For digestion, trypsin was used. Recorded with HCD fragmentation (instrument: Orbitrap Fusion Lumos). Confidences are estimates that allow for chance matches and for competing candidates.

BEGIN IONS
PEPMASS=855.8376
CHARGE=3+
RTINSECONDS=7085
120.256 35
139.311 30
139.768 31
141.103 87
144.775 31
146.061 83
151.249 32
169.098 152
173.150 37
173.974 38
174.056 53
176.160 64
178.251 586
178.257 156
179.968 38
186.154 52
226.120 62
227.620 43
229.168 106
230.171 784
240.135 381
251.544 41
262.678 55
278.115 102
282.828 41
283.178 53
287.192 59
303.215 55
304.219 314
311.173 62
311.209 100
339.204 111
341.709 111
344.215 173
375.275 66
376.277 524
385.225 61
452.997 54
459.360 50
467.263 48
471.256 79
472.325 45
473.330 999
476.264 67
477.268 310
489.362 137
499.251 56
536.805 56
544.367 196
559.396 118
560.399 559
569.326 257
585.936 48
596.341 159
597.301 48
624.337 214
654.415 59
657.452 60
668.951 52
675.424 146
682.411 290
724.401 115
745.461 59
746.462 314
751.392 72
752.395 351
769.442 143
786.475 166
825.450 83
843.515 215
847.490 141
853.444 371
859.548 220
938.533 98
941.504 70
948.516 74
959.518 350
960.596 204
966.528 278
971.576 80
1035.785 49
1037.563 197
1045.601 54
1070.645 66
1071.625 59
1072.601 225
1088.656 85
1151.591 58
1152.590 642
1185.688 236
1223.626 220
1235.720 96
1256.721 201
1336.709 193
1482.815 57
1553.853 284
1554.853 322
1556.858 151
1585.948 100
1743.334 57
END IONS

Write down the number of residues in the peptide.
Residue count: 20.

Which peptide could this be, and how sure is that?
1. [TMT6plex]-NPQISW[Trp->Kynurenin]ILAPAAVQGELAPK[TMT6plex] (0.90)

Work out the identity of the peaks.
- y_2+, 473.330
- tag ion, 230.171
- y_1+, 376.277
- internal APA, 240.135
- b_6+, 959.518
- b_4+, 682.411
- b_3+, 569.326
- b_8+, 1185.688
- b_7+, 1072.601
- y_6+, 843.515
- b_9+, 1256.721
- y_3+, 544.367
- b_1+, 344.215
- b_5+, 769.442
- internal PQI, 339.204
- y_7+, 971.576
- b_6-H2O+, 941.504
- y_8+, 1070.645
- internal APAA, 311.173
- y_4+, 657.452
- a_4+, 654.415
- internal PAAVQ, 467.263

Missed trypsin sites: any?
No.